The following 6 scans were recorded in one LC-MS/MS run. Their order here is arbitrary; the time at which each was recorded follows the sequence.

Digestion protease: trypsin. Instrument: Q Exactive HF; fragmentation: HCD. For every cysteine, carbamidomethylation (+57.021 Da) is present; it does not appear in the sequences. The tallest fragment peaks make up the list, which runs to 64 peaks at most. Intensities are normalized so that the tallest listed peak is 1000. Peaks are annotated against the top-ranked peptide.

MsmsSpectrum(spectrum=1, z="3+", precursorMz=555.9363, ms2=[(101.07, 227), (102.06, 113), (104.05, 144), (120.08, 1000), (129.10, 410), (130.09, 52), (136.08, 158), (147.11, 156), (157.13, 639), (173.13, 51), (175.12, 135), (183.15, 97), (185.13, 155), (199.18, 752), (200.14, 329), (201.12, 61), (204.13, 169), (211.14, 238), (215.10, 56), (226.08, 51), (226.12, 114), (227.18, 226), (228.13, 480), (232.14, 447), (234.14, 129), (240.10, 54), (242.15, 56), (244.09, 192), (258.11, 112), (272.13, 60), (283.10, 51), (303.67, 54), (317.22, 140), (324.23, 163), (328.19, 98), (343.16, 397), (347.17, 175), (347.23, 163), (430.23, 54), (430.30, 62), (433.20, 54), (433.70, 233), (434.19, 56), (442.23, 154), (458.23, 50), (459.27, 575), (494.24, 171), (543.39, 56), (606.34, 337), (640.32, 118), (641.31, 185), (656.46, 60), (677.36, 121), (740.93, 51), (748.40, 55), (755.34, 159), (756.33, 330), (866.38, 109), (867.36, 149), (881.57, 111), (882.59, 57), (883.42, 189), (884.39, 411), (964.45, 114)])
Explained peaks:
175.12,y1 +R
459.27,y4 +GIN
606.34,y5 +F
303.67,y5²⁺
677.36,y6 +A
964.45,y9 +GDD
640.32,y12²⁺ +ALM
201.12,b2 +LS
458.23,b5 +GEA
272.13,y2-NH3
173.13,a2
430.23,a5
240.10,int GEA-H2O
258.11,int GEA
102.06,E immonium
104.05,M immonium
120.08,F immonium
Best match: LSGEALMGDDAFGINR [99%]
tR = 107.5 min

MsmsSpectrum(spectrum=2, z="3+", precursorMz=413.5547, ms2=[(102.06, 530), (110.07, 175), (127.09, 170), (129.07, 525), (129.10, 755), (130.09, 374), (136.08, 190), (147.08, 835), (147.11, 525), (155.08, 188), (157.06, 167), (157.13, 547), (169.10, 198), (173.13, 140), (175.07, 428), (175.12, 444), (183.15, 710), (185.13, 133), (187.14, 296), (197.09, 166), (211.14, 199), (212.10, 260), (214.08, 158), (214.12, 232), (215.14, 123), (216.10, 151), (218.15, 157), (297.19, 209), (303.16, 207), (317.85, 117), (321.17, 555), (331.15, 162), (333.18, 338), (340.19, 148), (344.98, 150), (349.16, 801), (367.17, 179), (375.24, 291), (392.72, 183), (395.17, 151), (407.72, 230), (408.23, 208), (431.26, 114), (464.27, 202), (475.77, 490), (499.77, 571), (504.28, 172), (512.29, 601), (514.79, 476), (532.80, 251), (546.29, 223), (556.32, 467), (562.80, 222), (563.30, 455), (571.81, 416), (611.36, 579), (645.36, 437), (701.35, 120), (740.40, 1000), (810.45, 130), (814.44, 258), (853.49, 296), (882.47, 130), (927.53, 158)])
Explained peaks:
175.12,y1 +R
375.24,y3 +TV
512.29,y4 +H
611.36,y5 +V
740.40,y6 +E
853.49,y7 +I
475.77,y8²⁺ +P
504.28,y9²⁺ +G
532.80,y10²⁺ +G
175.07,b2 +SS
157.06,b2-H2O
214.08,b3-H2O
147.08,a2
212.10,int GGP
340.19,int PIE
102.06,E immonium
110.07,H immonium
Best match: SSGGPIEVHTVR [99%]
tR = 43.3 min

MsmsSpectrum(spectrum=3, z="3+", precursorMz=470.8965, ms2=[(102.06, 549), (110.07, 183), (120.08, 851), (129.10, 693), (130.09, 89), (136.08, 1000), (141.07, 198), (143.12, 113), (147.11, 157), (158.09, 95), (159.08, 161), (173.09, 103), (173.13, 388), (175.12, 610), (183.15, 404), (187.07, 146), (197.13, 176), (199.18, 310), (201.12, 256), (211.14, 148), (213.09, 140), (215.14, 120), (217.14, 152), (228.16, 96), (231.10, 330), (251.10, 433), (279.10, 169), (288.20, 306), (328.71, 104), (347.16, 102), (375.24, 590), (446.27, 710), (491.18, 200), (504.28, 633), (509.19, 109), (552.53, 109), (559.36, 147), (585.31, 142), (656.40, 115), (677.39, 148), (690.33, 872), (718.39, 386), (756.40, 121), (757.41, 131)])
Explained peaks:
175.12,y1 +R
288.20,y2 +L
375.24,y3 +S
504.28,y4 +E
690.33,y6 +GE
279.10,b2 +DY
509.19,b4 +TE
158.09,y1-NH3
491.18,b4-H2O
251.10,a2
102.06,E immonium
136.08,Y immonium
Best match: DYTELVGEESLR [99%]
tR = 88.7 min

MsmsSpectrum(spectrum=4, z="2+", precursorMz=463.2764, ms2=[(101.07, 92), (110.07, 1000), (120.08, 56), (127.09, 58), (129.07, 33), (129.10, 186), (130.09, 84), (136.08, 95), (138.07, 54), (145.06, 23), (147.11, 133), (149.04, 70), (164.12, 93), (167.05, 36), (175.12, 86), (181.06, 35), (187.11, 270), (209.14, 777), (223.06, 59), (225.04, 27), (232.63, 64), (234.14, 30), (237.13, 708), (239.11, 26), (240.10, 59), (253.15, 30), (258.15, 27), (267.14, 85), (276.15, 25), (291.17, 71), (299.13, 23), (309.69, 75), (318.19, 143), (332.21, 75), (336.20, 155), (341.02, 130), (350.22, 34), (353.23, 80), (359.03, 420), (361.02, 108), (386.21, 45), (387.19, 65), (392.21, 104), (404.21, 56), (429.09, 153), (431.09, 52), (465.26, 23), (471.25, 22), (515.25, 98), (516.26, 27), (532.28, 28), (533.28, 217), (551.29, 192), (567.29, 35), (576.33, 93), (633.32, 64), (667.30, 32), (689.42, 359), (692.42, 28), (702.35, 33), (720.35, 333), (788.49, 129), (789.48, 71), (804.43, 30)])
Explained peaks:
147.11,y1 +K
234.14,y2 +S
291.17,y3 +G
392.21,y4 +T
576.33,y6 +IA
689.42,y7 +I
788.49,y8 +V
237.13,b2 +HV
350.22,b3 +I
318.19,b6²⁺ +IAT
692.42,b7 +G
129.10,y1-H2O
130.09,y1-NH3
336.20,y7-H2O²⁺
332.21,b3-H2O
209.14,a2
145.06,int GS
110.07,H immonium
Best match: HVIIATGSK [99%]
Probably mixed in: HVVQSISTQQEK, 3+, precursor 461.91. Ions: y3 404.21, y4 532.28, b5 551.29, y5 633.32, y6 720.35
tR = 25.8 min

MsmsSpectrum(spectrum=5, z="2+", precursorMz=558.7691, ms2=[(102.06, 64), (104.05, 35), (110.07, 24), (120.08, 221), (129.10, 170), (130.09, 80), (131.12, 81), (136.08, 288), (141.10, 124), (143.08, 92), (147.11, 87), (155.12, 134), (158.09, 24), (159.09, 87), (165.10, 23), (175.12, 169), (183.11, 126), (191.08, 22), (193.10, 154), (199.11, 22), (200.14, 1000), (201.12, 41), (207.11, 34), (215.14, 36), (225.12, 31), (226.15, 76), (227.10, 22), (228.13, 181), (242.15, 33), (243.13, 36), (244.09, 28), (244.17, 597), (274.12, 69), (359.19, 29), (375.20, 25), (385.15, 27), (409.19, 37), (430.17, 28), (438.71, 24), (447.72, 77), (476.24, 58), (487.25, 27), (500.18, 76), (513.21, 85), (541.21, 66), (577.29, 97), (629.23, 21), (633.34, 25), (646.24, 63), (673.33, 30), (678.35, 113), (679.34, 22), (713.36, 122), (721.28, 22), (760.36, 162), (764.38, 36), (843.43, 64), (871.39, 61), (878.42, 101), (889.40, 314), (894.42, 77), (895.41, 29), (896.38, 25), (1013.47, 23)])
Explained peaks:
147.11,y1 +K
244.17,y2 +P
359.19,y3 +D
487.25,y4 +Q
673.33,y5 +W
760.36,y6 +S
889.40,y7 +E
228.13,b2 +NI
129.10,y1-H2O
130.09,y1-NH3
226.15,y2-H2O
871.39,y7-H2O
200.14,a2
215.14,int IE-CO
225.12,int IE-H2O
243.13,int IE
244.09,int QD
274.12,int SW
430.17,int WQD
102.06,E immonium
159.09,W immonium
Best match: NIESWQDPK [99%]
tR = 49.3 min

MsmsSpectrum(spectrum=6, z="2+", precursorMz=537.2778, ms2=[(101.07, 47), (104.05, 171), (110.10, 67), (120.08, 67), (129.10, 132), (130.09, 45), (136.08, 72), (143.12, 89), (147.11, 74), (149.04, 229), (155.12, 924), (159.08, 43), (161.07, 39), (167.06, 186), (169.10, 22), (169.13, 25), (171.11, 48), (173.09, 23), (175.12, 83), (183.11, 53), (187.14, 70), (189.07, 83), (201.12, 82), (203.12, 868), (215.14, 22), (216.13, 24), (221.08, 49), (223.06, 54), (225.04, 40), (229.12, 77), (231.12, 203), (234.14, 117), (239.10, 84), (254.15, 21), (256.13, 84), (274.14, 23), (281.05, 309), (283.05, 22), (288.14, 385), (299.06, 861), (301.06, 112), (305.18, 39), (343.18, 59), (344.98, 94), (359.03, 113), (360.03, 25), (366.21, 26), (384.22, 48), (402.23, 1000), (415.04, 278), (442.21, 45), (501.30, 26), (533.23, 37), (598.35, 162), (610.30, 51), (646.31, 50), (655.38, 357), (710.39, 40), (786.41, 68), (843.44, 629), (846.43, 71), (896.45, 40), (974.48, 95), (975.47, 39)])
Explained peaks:
147.11,y1 +K
234.14,y2 +S
305.18,y3 +A
402.23,y4 +P
501.30,y5 +V
598.35,y6 +P
655.38,y7 +G
786.41,y8 +M
843.44,y9 +G
974.48,y10 +M
231.12,b2 +VM
288.14,b3 +G
129.10,y1-H2O
130.09,y1-NH3
216.13,y2-H2O
384.22,y4-H2O
203.12,a2
159.08,int AS
161.07,int MG-CO
169.10,int PA
189.07,int MG
254.15,int GPV
256.13,int PAS
104.05,M immonium
Best match: VMGMGPVPASK [99%]
tR = 58.0 min